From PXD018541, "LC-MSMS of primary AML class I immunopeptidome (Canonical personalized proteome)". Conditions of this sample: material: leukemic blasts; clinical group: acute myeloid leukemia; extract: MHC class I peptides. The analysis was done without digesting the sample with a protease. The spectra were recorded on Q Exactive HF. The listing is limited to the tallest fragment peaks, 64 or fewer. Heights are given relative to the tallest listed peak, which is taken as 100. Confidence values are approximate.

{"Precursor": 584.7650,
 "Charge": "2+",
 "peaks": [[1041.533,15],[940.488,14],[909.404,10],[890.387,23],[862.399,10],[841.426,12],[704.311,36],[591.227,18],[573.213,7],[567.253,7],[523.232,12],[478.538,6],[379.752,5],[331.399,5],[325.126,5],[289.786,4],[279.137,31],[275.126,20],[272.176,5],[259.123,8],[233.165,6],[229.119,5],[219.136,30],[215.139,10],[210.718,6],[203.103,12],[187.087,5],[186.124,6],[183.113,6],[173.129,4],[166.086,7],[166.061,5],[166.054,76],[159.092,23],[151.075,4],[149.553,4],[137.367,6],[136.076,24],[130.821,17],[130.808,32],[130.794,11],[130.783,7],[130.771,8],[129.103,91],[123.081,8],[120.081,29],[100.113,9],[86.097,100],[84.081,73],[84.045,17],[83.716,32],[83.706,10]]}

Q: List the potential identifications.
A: HHSNDIWIM[+15.9949]
How sure: 0.99

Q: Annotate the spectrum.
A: [(166.054, "y1"), (279.137, "y2"), (275.126, "b2"), (591.227, "b5"), (704.311, "b6"), (890.387, "b7"), (215.139, "y2-CH4SO"), (573.213, "b5-H2O"), (862.399, "a7"), (86.097, "imm(L/I)"), (159.092, "imm(W)")]

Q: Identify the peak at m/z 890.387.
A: That peak, m/z 890.387, is b7: the first 7 residues (HHSNDIW), charge 1+.

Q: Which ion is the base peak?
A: Ion imm(L/I) is the peak at m/z 86.097: the immonium ion of leucine or isoleucine.

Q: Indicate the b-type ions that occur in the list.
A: b2, b5, b6 and b7.